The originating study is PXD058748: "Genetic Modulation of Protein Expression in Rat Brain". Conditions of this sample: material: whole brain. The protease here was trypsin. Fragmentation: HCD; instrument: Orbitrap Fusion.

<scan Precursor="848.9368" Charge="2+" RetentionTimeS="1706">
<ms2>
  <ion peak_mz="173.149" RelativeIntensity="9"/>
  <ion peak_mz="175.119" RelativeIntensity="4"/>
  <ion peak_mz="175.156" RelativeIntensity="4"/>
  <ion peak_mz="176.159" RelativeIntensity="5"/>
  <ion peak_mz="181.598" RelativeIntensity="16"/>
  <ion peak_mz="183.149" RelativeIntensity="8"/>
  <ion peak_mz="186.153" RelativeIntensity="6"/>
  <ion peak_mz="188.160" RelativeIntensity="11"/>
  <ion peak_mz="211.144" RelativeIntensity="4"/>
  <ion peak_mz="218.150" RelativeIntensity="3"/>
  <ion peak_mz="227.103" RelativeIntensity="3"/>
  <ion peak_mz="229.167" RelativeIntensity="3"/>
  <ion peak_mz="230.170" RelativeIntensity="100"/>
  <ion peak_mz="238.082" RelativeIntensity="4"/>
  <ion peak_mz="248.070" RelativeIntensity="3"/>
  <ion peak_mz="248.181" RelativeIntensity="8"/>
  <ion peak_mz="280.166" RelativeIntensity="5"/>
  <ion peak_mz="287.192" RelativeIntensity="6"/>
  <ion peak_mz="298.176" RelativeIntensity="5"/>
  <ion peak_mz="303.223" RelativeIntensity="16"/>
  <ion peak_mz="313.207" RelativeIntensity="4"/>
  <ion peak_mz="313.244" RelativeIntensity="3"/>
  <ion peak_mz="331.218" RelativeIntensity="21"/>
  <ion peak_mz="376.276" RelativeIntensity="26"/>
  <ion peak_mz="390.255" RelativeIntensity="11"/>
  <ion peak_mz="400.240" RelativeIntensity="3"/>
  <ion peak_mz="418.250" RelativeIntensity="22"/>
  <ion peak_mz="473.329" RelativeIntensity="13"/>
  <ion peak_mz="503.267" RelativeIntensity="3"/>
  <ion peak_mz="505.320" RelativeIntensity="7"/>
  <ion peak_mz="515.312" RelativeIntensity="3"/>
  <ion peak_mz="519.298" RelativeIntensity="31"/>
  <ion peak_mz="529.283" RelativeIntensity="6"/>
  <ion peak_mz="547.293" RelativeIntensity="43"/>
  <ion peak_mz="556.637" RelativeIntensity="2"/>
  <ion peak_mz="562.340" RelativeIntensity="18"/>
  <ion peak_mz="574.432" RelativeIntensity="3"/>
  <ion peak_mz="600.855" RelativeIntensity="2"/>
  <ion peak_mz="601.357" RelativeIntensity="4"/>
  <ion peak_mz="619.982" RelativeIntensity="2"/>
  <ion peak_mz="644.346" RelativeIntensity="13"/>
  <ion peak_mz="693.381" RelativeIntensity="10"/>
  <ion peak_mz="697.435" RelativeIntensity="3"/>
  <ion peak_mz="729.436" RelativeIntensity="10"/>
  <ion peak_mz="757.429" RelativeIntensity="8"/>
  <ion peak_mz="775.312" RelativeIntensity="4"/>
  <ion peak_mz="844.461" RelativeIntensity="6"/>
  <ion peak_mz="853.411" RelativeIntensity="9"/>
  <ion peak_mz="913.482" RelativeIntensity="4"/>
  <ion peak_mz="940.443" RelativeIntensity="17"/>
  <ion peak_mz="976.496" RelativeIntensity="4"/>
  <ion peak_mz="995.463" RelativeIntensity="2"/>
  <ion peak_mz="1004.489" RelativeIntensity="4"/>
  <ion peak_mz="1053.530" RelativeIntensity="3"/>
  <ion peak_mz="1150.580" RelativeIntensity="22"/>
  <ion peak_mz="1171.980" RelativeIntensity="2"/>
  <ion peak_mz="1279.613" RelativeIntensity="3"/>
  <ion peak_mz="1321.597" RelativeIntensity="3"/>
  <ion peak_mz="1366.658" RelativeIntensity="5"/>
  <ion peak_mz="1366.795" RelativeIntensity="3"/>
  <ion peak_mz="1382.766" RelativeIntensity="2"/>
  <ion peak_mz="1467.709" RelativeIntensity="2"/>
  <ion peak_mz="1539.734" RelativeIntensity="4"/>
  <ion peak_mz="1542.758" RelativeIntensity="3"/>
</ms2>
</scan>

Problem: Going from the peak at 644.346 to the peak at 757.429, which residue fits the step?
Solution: Spacing 113.083 -> leucine or isoleucine (L/I), residue mass 113.084.

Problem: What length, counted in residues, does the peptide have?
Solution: 11 residues.

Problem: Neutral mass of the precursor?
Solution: 1695.859 Da, from (m/z − 1.00728) × 2.

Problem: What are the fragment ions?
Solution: 376.276 y1 +K[TMT6plex] | 505.320 y2 +E | 562.340 y3 +G | 693.381 y4 +M | 853.411 y5 +C[Carbamidomethyl] | 940.443 y6 +S | 1053.530 y7 +L | 1150.580 y8 +P | 1279.613 y9 +E | 1366.658 y10 +S | 331.218 b1 +[TMT6plex]-T | 418.250 b2 +S | 547.293 b3 +E | 644.346 b4 +P | 757.429 b5 +L | 844.461 b6 +S | 1004.489 b7 +C[Carbamidomethyl] | 1321.597 b10 +MGE | 400.240 b2-18 | 529.283 b3-18 | 303.223 a1 | 390.255 a2 | 519.298 a3 | 729.436 a5 | 976.496 a7 | 183.149 int. PL-28 | 211.144 int. PL | 227.103 int. EP | 248.070 int. SC[Carbamidomethyl] | 280.166 int. PLS-18 | 298.176 int. PLS | 230.170 whole tag

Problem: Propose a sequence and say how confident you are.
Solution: [TMT6plex]-TSEPLSC[Carbamidomethyl]MGEK[TMT6plex] [very strong]

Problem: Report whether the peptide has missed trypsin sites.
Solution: Missed cleavages: none.

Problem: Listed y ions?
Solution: y1, y2, y3, y4, y5, y6, y7, y8, y9 and y10.

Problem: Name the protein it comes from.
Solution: NAC alpha domain containing (Nacad, A0ABK0L8A8), residues 1149 to 1159.